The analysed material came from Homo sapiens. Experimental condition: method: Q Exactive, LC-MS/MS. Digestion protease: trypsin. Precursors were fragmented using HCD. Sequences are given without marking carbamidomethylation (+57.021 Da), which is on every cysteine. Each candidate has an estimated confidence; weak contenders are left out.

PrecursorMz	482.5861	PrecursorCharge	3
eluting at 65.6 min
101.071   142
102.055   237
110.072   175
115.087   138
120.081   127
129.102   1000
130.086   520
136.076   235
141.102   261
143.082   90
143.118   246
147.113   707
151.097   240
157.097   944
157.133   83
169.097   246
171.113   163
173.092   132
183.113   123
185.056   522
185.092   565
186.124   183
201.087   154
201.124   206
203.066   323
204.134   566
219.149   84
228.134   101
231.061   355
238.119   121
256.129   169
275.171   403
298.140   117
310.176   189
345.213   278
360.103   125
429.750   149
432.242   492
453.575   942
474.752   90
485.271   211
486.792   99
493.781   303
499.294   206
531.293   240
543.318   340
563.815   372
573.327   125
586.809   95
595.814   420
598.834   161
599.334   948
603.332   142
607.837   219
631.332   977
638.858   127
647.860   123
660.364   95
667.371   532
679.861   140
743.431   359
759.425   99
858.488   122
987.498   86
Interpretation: SPAEIERM(+15.99)QIAGK
Est. probability: 99%
Formula: C60H104N18O21S
Theoretical neutral mass: 1444.7344 Da
Mass error: +1.4 ppm
Matched intensity: 56%
Bonds covered: 8 of 12
From protein: Xaa-Pro aminopeptidase 3 (XPNPEP3, Q9NQH7)
Residues: 248-260
Protein's organism: Homo sapiens
Observed mass: 1444.736 Da
Matched peaks:
imm. Q: 101.07
imm. E: 102.06
y1-H2O: 129.10
y1-NH3: 130.09
y1: 147.11
a2: 157.10
b2: 185.09
y2-H2O: 186.12
y2: 204.13
a3: 228.13
b3-H2O: 238.12
b3: 256.13
y3: 275.17
internal-PAE: 298.14
y12+++: 453.58
y8++: 474.75
y9-CH4SO++: 499.29
y9++: 531.29
y10-CH4SO++: 563.82
y10-H2O++: 586.81
y10++: 595.81
y11-CH4SO++: 599.33
y11++: 631.33
y12-CH4SO++: 647.86
y12++: 679.86